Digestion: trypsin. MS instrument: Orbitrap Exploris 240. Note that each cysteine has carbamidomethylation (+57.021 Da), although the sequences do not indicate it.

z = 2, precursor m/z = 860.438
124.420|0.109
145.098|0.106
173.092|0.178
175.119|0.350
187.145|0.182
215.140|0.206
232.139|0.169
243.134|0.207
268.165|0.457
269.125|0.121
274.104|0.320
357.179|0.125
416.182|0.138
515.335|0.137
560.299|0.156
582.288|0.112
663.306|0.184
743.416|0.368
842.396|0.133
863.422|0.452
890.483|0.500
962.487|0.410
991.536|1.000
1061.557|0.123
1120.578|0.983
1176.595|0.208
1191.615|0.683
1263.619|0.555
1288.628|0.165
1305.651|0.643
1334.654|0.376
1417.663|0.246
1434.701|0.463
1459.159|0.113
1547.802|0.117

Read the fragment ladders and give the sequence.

From precursor m/z 860.438 and charge 2+, the neutral mass comes to 1718.861 Da.

Starting from water plus a proton (19.018), the y series reads from the C-terminus:
y1 175.119: +156.101 = R
y ion 515.335: +340.216 = a gap of unknown composition
y ion 743.416: +228.081 = possibly M + P, or N + N (order not shown)
y ion 890.483: +147.067 = F
y ion 991.536: +101.053 = T
y ion 1120.578: +129.042 = E
y ion 1191.615: +71.037 = A
y ion 1305.651: +114.036 = N
y ion 1434.701: +129.050 = E
y ion 1547.802: +113.101 = L/I
The gap from the last y ion to the whole peptide (MH+) is 172.07, which corresponds to possibly A + T, or D + G (order not shown)

These singly charged ions give only part of the sequence: {172.07}LENAETF{228.081}{340.216}R. Any L could be I.

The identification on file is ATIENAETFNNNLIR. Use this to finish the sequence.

172.07: AT, 172.085 by calculation
228.081: NN, 228.086 by calculation
340.216: NLI, 340.211 by calculation
The peptide's calculated mass is 1718.859 Da.

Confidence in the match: 99%
Peak annotations: 175.12 -> y1 +R; 515.34 -> y4 +NLI; 743.42 -> y6 +NN; 890.48 -> y7 +F; 991.54 -> y8 +T; 1120.58 -> y9 +E; 1191.62 -> y10 +A; 1305.65 -> y11 +N; 1434.70 -> y12 +E; 1547.80 -> y13 +I; 173.09 -> b2 +AT; 1288.63 -> y11-NH3; 1417.66 -> y12-NH3; 268.17 -> b3-H2O; 582.29 -> b6-H2O; 145.10 -> a2; 187.15 -> internal-TI-CO; 215.14 -> internal-TI; 243.13 -> internal-IE; 357.18 -> internal-IEN; 416.18 -> internal-NAET